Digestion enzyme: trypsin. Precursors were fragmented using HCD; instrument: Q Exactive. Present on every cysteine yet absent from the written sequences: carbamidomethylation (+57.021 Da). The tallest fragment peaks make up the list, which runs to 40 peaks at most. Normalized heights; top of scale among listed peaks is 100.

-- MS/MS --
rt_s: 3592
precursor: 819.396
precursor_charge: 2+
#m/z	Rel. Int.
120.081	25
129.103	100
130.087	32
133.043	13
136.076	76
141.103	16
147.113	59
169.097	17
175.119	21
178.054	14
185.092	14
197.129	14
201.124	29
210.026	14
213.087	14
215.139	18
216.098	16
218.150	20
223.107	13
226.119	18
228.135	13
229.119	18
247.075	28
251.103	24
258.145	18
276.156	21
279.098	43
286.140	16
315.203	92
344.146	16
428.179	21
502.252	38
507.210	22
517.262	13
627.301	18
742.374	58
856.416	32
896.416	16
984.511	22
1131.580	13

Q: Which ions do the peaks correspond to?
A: 147.113 = y1, 218.150 = y2, 315.203 = y3, 517.262 = y5, 742.374 = y7, 856.416 = y8, 984.511 = y9, 1131.580 = y10, 279.098 = b2, 507.210 = b4, 896.416 = b7, 129.103 = y1-H2O, 130.087 = y1-NH3, 201.124 = y2-NH3, 251.103 = a2, 141.103 = PA-CO internal, 169.097 = PA internal, 185.092 = DP-CO internal, 213.087 = DP internal, 216.098 = QS internal, 226.119 = PQ internal, 229.119 = DL internal, 344.146 = DLD internal, 428.179 = PQSD internal, 120.081 = F immonium, 136.076 = Y immonium

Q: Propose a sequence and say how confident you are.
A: YDLDFKNPQSDPAK
Probability correct: 99%

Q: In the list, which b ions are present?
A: b2, b4 and b7.

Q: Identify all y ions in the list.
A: y1, y2, y3, y5, y7, y8, y9 and y10.

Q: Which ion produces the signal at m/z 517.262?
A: m/z 517.262 is identified as y5, representing the last 5 residues (SDPAK), charge 1+.